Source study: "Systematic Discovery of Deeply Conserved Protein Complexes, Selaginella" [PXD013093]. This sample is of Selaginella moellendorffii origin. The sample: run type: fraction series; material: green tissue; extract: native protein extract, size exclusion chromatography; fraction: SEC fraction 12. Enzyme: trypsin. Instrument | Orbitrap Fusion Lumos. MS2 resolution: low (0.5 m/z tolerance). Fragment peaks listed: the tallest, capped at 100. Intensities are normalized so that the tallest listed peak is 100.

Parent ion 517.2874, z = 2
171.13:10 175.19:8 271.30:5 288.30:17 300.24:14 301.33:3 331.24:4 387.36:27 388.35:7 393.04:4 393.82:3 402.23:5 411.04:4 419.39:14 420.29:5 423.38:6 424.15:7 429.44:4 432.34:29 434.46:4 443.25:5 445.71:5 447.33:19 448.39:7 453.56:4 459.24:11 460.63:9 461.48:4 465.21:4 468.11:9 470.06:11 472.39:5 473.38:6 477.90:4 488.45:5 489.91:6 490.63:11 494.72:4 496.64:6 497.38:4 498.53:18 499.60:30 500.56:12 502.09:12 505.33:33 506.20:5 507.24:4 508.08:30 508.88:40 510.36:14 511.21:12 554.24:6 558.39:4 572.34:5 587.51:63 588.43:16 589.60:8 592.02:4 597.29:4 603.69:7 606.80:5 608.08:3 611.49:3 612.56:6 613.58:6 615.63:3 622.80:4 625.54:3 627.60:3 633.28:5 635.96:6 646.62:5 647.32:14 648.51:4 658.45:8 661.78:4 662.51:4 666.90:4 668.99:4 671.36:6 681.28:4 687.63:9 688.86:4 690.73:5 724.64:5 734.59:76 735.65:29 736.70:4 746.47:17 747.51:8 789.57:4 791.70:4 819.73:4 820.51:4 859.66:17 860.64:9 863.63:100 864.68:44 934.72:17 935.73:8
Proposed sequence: VAEFAEVLR
Conf.: 0.65
Runners-up: VAEFAEVIR, 0.35
The I/L forms fit the peaks equally well.
What each peak is, taking the likeliest candidate: 171.13 is b2+, 175.19 is y1+, 271.30 is y2-NH3+, 288.30 is y2+, 300.24 is b3+, 387.36 is y3+, 388.35 is y3+ iso1, 432.34 is y7++, 447.33 is b4+, 448.39 is b4+ iso1, 468.11 is y8++, 508.08 is precursor-H2O++, 587.51 is y5+, 588.43 is y5+ iso1, 647.32 is b6+, 648.51 is b6+ iso1, 734.59 is y6+, 735.65 is y6+ iso1, 746.47 is b7+, 747.51 is b7+ iso1, 859.66 is b8+, 860.64 is b8+ iso1, 863.63 is y7+, 864.68 is y7+ iso1, 934.72 is y8+, 935.73 is y8+ iso1